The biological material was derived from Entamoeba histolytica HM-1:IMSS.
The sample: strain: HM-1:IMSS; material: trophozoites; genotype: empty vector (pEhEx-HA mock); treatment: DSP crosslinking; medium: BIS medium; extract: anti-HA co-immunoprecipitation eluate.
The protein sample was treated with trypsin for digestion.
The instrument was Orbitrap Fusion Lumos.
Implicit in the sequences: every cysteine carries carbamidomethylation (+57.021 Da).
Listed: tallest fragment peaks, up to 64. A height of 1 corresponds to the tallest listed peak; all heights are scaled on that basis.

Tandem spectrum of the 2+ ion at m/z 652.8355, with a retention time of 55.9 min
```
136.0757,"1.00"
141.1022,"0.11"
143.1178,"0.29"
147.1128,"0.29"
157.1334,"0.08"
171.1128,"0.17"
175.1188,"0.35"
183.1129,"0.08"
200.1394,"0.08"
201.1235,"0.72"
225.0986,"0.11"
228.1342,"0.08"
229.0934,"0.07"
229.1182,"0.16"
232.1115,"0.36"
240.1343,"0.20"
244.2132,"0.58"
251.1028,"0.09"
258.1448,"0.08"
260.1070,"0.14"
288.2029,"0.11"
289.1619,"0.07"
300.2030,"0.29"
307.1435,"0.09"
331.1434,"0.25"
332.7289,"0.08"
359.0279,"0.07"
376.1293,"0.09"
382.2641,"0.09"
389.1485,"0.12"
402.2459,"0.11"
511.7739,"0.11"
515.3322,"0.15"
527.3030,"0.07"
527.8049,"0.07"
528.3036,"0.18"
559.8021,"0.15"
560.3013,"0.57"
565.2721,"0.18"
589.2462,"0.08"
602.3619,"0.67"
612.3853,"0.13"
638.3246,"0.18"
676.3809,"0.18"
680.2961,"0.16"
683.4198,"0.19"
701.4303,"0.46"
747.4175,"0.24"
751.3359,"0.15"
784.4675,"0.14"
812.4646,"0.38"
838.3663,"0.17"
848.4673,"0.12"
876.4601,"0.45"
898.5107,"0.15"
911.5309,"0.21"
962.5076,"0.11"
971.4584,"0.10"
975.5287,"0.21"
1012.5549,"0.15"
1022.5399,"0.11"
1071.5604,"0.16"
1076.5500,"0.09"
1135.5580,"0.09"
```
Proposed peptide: DINNM(+15.99)VSLNIR
How sure: almost certain, 99%
Modified residues: oxidation on M5
Formula: C53H93N17O19S
Cleavages seen: 9 of 10
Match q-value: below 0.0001
Order not shown by the fragments: D1-I2
Peak assignments: 201.1235 [a(2)], 602.3619 [y(5)], 701.4303 [y(6)], 175.1188 [y(1)], 683.4198 [y(6)-H2O], 229.1182 [b(2)], 1012.5549 [y(9)-CH4SO], 898.5107 [y(8)-CH4SO], 515.3322 [y(4)], 784.4675 [y(7)-CH4SO], 848.4673 [y(7)], 402.2459 [y(3)], 962.5076 [y(8)], 288.2029 [y(2)], 1076.5500 [y(9)], 376.1293 [int NNM(+15.99)]